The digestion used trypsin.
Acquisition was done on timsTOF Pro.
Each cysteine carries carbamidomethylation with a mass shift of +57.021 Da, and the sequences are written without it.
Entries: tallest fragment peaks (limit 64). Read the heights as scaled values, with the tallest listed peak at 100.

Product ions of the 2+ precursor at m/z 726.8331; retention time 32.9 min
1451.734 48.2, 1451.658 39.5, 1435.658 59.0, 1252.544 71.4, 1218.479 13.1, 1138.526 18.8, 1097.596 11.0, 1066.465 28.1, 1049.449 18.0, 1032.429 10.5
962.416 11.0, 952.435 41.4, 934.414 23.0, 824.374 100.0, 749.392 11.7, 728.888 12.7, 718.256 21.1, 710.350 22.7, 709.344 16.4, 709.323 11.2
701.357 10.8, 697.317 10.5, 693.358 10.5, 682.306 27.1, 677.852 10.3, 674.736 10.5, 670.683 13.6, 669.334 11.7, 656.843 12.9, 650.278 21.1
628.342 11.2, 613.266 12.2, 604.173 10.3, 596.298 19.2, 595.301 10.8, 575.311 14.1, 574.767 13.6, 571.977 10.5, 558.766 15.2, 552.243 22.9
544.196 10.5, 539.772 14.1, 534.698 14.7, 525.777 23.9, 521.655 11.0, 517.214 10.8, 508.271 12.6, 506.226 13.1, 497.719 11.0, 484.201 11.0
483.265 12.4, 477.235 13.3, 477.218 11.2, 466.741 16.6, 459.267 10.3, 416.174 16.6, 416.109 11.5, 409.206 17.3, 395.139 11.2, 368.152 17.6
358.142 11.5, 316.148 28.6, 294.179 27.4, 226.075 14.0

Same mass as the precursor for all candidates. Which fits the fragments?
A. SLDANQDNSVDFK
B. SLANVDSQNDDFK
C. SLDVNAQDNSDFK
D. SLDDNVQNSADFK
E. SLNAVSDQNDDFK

Candidate A: SLDANQDNSVDFK. Ion types: b and y; matched: 10 for A, 3 for B, 4 for C, 4 for D and 3 for E.

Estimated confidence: firm, 99%
Peaks accounted for:
mz,ion
824.37,y7
1252.54,y11
952.44,y8
316.15,b3
1066.47,y9
294.18,y2
934.41,y8-H2O
1049.45,y9-NH3
409.21,y3
416.17,DNSV internal
709.34,y6
508.27,y4
484.20,b5-NH3
595.30,y5